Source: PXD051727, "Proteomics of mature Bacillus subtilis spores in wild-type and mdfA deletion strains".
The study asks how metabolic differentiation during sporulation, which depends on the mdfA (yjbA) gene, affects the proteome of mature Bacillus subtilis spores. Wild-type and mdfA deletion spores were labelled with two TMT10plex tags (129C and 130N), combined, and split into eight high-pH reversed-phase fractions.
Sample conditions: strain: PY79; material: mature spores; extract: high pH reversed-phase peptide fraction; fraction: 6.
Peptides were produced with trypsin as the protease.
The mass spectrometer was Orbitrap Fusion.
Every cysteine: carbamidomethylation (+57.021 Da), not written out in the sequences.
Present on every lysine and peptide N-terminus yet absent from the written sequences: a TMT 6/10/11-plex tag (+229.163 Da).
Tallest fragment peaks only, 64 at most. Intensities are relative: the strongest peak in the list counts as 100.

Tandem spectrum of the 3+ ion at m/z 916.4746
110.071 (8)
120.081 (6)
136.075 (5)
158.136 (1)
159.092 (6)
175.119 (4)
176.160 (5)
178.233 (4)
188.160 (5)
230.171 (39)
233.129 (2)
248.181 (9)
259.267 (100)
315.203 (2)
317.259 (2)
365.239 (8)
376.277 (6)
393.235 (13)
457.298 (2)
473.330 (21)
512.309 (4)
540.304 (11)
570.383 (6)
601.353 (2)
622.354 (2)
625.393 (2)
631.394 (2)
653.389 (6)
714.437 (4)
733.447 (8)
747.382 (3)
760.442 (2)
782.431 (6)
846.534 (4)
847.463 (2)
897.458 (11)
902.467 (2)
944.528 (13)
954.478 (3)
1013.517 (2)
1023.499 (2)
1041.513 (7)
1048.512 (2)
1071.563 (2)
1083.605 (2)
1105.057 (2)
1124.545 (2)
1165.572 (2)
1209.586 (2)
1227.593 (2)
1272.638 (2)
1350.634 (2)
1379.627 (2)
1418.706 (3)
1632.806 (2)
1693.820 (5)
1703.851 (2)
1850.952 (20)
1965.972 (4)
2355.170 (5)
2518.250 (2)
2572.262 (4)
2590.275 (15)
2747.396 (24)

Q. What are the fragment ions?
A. [(376.277, "y1 +K"), (473.330, "y2 +P"), (760.442, "y5 +GTE"), (944.528, "y7 +PS"), (1850.952, "y14"), (1965.972, "y15 +D"), (2355.170, "y18 +FLE"), (393.235, "b1 +Y"), (540.304, "b2 +F"), (653.389, "b3 +L"), (782.431, "b4 +E"), (897.458, "b5 +D"), (954.478, "b6 +G"), (1041.513, "b7 +S"), (1227.593, "b8 +W"), (1083.605, "y8-NH3"), (1023.499, "b7-H2O"), (1209.586, "b8-H2O"), (365.239, "a1"), (512.309, "a2"), (625.393, "a3"), (1013.517, "a7"), (2747.396, "prec"), (120.081, "imm. F"), (136.075, "imm. Y"), (159.092, "imm. W"), (230.171, "intact tag")]

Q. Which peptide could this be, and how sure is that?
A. YFLEDGSWFCLRPSGTEPK (prob. 90%)

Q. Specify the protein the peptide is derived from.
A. Phosphoglucomutase (pgcA, P18159), residues 524 to 542.

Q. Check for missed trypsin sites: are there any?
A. No site was missed.